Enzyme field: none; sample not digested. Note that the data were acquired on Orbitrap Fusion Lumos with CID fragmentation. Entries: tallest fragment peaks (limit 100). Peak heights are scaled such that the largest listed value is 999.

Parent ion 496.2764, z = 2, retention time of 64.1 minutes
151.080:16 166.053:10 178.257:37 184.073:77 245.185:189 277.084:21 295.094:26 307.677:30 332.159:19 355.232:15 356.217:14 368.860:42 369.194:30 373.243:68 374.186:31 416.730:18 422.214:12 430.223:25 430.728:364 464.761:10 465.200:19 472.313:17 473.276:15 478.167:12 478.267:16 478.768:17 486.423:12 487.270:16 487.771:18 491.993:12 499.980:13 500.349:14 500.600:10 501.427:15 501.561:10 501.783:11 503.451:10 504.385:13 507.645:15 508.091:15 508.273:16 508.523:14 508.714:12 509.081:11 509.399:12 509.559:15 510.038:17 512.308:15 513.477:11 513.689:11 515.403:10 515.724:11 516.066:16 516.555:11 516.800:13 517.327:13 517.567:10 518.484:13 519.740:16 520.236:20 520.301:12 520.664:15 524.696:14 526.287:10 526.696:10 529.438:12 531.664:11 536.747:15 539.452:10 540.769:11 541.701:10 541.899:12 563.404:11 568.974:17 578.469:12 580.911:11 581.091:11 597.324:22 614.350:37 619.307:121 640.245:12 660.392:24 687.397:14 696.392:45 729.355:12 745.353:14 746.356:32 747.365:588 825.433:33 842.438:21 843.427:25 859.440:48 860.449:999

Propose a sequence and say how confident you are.
YPASTVQIL (fairly high, 85%); alternatively GYADIVQLL (very low, 5%); alternatively LGSDFVQLL (very low, 5%)
The evidence is split between these peptides.

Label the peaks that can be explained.
- y2, 245.19
- b3, 332.16
- y3-H2O, 355.23
- y3-NH3, 356.22
- y3, 373.24
- y4, 472.31
- prec-H2O++, 487.27
- prec-H2O++ iso1, 487.77
- b5, 520.24
- b6, 619.31
- y6, 660.39
- b7-H2O, 729.36
- b7, 747.37
- b8-H2O, 842.44
- b8-NH3, 843.43
- b8, 860.45